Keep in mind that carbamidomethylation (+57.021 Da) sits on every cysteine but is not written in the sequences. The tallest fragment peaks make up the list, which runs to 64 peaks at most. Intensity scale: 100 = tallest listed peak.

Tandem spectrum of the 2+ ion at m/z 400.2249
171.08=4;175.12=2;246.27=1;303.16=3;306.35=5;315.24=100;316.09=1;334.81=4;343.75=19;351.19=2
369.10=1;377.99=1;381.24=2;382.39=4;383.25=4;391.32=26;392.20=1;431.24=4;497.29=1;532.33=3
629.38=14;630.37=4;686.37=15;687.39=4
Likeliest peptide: IGPTQQR (prob. 99%)
Modified residues: none
Calculated monoisotopic mass: 798.4348 Da
Mass error: +0.6 ppm
Explained intensity: 93%
Bonds covered: 6 of 6
From protein: UPF0603 protein Rv2345 (Rv2345, P9WFJ5)
Precursor neutral mass: 798.435 Da
Residues the ladder does not order: none
Fragment assignments: 315.24 [y5^2], 391.32 [parent-H2O^2], 343.75 [y6^2], 686.37 [y6], 629.38 [y5], 306.35 [y5-H2O^2], 431.24 [y3], 334.81 [y6-H2O^2], 687.39 [y6 13C], 171.08 [b2], 630.37 [y5 13C], 532.33 [y4], 303.16 [y2], 175.12 [y1], 351.19 [b4-H2O], 497.29 [b5]

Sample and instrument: Source species: Mycobacterium tuberculosis variant bovis BCG. The sample: strain: BCG; material: membrane vesicles; extract: SDS-PAGE in-gel tryptic digest. Proteolysis was carried out with trypsin. Acquired on LTQ Orbitrap Velos Pro. Expect fragment mass errors of up to 0.5 m/z.